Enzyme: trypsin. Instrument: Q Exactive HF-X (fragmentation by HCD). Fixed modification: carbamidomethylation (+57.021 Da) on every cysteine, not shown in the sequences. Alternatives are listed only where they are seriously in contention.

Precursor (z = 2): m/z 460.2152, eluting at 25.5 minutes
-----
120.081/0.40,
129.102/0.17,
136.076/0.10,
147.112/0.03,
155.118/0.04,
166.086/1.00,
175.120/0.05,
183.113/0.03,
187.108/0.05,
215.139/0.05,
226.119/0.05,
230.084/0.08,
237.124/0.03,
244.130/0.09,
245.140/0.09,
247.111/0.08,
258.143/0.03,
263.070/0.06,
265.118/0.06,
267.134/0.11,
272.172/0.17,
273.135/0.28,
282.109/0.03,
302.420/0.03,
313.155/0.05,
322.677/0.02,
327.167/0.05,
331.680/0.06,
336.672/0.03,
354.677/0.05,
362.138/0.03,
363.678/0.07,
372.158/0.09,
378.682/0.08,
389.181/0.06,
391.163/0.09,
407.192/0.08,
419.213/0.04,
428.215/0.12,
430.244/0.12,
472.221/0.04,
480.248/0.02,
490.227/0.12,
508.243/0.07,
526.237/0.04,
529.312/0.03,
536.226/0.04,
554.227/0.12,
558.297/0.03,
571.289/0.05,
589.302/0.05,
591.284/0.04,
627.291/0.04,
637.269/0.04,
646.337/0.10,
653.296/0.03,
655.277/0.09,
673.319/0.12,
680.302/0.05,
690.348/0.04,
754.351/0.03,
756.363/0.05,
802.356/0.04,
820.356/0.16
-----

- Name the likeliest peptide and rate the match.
  VM[+15.9949]DKYTF 99%

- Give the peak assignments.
  166.086: y1
120.081: imm(F)
820.356: y6
428.215: precursor-CH4SO(2+)
673.319: y5
554.227: M[+15.9949]DKY internal
267.134: y2
136.076: imm(Y)
244.130: DK internal
391.163: M[+15.9949]DK internal
407.192: DKY internal
247.111: b2
508.243: DKYT internal
265.118: YT internal
263.070: M[+15.9949]D internal
589.302: b5-CH4SO
472.221: b4-H2O
690.348: b6-CH4SO
558.297: y4
653.296: b5
754.351: b6
183.113: b2-CH4SO
237.124: YT-CO internal
362.138: b3

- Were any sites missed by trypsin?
  Yes, 1: after K4.

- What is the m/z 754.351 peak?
  The peak at m/z 754.351 comes from b6, that is, the first 6 residues (VMDKYT), charge 1+.

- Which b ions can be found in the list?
  b2, b3, b5 and b6.